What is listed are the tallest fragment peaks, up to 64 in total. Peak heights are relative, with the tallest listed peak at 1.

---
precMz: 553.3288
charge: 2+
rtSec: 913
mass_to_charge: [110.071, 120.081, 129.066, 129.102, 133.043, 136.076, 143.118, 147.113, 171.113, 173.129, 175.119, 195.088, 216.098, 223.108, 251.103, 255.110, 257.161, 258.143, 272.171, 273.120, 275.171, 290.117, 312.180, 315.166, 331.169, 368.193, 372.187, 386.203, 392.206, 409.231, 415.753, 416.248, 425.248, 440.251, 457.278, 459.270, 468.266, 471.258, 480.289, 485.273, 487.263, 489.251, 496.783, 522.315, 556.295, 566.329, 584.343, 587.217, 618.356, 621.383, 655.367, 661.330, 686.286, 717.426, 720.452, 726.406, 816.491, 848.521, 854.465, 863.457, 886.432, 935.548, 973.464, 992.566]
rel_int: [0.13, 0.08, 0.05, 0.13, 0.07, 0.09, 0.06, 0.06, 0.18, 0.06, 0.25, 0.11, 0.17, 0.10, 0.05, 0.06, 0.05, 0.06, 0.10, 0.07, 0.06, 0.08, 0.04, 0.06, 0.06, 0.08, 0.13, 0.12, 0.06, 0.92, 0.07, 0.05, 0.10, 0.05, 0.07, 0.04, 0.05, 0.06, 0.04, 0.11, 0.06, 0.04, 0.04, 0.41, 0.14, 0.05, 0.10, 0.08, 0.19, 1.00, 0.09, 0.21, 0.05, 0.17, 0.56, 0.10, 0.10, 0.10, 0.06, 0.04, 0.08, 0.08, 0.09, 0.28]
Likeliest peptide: IGSQVVIPHR
Estimated confidence: 0.99
Other candidates: -
Mods: none
Elemental formula: C49H84N16O13
Monoisotopic mass: 1104.6404 Da
Mass error: +2.4 ppm
Matched intensity: 64%
Cleavages seen: 9 of 9
Neutral mass: 1104.643 Da
Order taken from the database: none
Ion assignments: 110.071 Imm-H, 143.118 a2, 171.113 b2, 175.119 y1, 216.098 int(SQ), 255.110 int(GSQ-H2O), 258.143 b3, 273.120 int(GSQ), 312.180 y2, 315.166 int(SQV), 368.193 b4-H2O, 372.187 int(GSQV), 386.203 b4, 392.206 y3-NH3, 409.231 y3, 416.248 y7-NH3 2+, 457.278 a5, 459.270 y8-H2O 2+, 468.266 y8 2+, 485.273 b5, 496.783 y9 2+, 522.315 y4, 566.329 b6-H2O, 584.343 b6, 621.383 y5, 720.452 y6, 848.521 y7, 935.548 y8, 992.566 y9

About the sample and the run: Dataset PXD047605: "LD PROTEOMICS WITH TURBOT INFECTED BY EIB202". The sample under study is from Scophthalmus maximus. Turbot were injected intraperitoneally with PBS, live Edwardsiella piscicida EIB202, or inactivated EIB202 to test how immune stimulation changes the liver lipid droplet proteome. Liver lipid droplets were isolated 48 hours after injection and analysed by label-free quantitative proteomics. Protease for the digest: trypsin. How were the spectra acquired? On Q Exactive HF, using HCD.